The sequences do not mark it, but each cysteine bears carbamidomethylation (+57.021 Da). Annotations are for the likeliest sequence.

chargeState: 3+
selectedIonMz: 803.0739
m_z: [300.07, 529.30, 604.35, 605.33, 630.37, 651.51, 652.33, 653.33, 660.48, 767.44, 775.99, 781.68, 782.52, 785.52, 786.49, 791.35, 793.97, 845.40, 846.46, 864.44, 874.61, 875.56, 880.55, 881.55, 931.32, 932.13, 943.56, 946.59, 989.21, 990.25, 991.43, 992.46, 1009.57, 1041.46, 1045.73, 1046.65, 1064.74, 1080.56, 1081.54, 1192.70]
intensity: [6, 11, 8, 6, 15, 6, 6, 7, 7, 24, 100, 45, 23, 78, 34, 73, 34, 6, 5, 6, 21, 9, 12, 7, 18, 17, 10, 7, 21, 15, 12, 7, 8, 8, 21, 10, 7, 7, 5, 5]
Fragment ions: y7+ at 767.44, y18++ at 989.21, y16++ at 874.61, y19++ at 1045.73, y6+ at 630.37, y8+ at 880.55, y5+ at 529.30, y9+ at 1009.57, y8+ isotope at 881.55, y10+ at 1080.56, b2-H2O+ at 300.07, y10+ isotope at 1081.54
Top hit: (+42.01)-M(+15.99)QLDNPSKVQQAELHTGSLPR (fairly high)
Molecular formula: C101H167N31O35S | Mass error: +1.5 ppm | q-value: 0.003 | Protein's organism: Homo sapiens

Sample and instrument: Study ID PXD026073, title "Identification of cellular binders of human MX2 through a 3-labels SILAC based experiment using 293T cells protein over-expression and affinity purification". Species of origin: Homo sapiens. Experimental condition: strain: 293T; material: cell lysate; extract: streptavidin affinity purification. enzyme=trypsin. The measurements were made on LTQ Orbitrap Velos. Expect fragment mass errors of up to 0.5 m/z.